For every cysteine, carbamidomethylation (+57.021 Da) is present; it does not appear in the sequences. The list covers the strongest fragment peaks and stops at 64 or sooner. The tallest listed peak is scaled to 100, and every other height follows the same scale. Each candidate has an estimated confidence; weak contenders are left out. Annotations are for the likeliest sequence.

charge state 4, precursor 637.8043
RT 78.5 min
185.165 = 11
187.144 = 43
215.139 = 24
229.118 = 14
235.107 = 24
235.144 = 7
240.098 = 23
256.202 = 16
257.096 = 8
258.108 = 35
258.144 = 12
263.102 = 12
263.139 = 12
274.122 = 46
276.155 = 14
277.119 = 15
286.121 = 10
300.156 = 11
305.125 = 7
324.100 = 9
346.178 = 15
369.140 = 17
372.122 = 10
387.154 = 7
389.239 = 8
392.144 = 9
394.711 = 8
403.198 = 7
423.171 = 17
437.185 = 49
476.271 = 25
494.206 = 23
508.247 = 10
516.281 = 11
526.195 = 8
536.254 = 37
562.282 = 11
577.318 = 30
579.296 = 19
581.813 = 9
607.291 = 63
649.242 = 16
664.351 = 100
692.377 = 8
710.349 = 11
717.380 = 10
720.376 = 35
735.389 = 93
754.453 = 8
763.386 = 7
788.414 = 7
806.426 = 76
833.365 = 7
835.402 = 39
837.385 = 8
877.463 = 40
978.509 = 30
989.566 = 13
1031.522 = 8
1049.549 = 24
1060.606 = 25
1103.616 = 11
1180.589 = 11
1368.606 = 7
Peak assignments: 276.16 is y2, 389.24 is y3, 476.27 is y4, 577.32 is y5, 664.35 is y6, 735.39 is y7, 806.43 is y8, 877.46 is y9, 978.51 is y10, 1049.55 is y11, 1180.59 is y12, 274.12 is b2, 437.19 is b3, 536.25 is b4, 607.29 is b5, 720.38 is b6, 835.40 is b7, 1368.61 is b11, 258.14 is y2-H2O, 717.38 is y7-H2O, 788.41 is y8-H2O, 394.71 is y8-H2O 2+, 710.35 is y14-H2O 2+, 579.30 is a5, 692.38 is a6, 229.12 is int(LD), 235.11 is int(DF-CO), 235.14 is int(YV-CO), 240.10 is int(EQ-H2O), 258.11 is int(EQ), 263.10 is int(DF), 263.14 is int(YV), 277.12 is int(FE), 300.16 is int(ALD), 324.10 is int(CY), 369.14 is int(EQE-H2O), 387.15 is int(EQE), 392.14 is int(DFE), 423.17 is int(CYV), 494.21 is int(CYVA)
Interpretation: LCYVALDFEQEMATAAASTSLEK
Confidence: secure
Molecular formula: C110H174N26O39S2
Precursor mass error: +0.3 ppm
Explained intensity: 77%
Bonds covered: 17 of 22
Species: Psylliodes chrysocephalus
Order taken from the database: L1-C2, F8-E11, E22-K23

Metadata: Species: Psylliodes chrysocephalus. Recorded for this sample: material: whole body, adult females (pool of 4). The protease here was trypsin. Fragmentation: HCD; instrument: Q Exactive.